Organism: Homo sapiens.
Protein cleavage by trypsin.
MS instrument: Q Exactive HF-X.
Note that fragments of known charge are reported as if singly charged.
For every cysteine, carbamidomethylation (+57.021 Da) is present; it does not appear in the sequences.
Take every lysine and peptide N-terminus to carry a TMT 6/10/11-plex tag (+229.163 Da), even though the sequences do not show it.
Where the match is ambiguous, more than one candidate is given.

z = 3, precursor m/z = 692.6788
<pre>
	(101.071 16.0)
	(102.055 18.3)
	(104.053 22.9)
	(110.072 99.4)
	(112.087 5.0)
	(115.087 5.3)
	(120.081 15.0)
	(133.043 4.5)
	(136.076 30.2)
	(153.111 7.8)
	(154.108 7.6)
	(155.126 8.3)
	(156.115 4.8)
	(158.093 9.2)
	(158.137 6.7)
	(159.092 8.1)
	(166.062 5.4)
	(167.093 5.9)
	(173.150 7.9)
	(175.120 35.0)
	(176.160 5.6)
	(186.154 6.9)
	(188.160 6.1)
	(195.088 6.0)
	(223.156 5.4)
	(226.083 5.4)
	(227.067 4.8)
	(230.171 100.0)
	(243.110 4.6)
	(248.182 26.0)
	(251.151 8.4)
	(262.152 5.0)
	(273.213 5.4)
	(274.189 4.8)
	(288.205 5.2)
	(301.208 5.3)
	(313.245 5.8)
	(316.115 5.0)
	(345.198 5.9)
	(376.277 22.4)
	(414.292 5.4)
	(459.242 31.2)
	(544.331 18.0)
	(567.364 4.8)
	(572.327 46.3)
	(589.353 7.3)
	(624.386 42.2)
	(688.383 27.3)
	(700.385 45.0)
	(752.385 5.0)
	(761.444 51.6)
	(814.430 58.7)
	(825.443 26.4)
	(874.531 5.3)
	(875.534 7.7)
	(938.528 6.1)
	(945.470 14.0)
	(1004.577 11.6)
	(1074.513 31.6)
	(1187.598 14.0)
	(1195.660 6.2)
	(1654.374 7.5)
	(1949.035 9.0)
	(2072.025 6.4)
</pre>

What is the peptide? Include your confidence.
{"DGGLQNMELHGM(+15.99)IM(+15.99)LR": 0.99}

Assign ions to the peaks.
101.07 imm(Q); 102.06 imm(E); 104.05 imm(M); 110.07 imm(H); 112.09 imm(R-NH3); 158.09 y1-NH3; 167.09 internal-HG-CO; 175.12 y1; 195.09 internal-HG; 223.16 internal-LH-CO; 230.17 cleaved tag; 243.11 internal-QN; 251.15 internal-LH; 288.21 y2; 345.20 b1; 459.24 b3; 544.33 a4; 572.33 b4; 688.38 y6-CH4SO; 700.39 b5; 752.39 y6; 814.43 b6; 825.44 y7-CH4SO; 938.53 y8-CH4SO; 945.47 b7; 1074.51 b8; 1187.60 b9

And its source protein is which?
Coatomer subunit delta (ARCN1, P48444), residues 289 to 304.

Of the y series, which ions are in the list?
y1, y2 and y6.

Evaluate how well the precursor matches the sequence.
Theoretical m/z 692.6794; mass error -0.9 ppm.